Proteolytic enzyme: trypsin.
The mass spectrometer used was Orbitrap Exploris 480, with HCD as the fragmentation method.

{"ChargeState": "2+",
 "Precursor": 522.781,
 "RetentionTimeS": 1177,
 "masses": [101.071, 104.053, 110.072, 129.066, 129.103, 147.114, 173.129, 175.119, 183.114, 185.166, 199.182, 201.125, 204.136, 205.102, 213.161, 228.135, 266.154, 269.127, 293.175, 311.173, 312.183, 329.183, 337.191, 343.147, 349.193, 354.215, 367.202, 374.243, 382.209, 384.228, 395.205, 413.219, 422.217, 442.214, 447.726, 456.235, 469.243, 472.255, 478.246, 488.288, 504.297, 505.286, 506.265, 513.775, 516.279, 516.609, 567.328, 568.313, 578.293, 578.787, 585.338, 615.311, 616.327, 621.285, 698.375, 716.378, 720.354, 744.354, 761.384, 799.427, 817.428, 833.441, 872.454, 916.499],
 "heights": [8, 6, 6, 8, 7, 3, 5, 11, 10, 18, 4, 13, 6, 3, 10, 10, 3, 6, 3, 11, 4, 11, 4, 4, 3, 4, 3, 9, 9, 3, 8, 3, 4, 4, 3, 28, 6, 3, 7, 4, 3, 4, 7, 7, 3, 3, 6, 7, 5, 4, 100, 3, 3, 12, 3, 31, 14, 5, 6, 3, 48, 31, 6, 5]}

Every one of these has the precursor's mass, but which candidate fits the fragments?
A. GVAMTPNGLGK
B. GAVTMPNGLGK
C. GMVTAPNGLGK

Candidate B, GAVTMPNGLGK.

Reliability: 99%
Annotation: {"a2": 101.071, "immonium M": 104.053, "b2": 129.066, "y1-H2O": 129.103, "y1": 147.114, "int(VT-CO)": 173.129, "int(VT-H2O)": 183.114, "int(VT)": 201.125, "y2": 204.136, "b3": 228.135, "int(PNG)": 269.127, "y6++": 293.175, "b4-H2O": 311.173, "b4": 329.183, "int(MPN)": 343.147, "y4": 374.243, "int(PNGL)": 382.209, "b5-H2O": 442.214, "y5": 488.288, "precursor-H2O++": 513.775, "y6-NH3": 568.313, "y6": 585.338, "y7": 716.378, "y8-H2O": 799.427, "y8": 817.428, "y9": 916.499}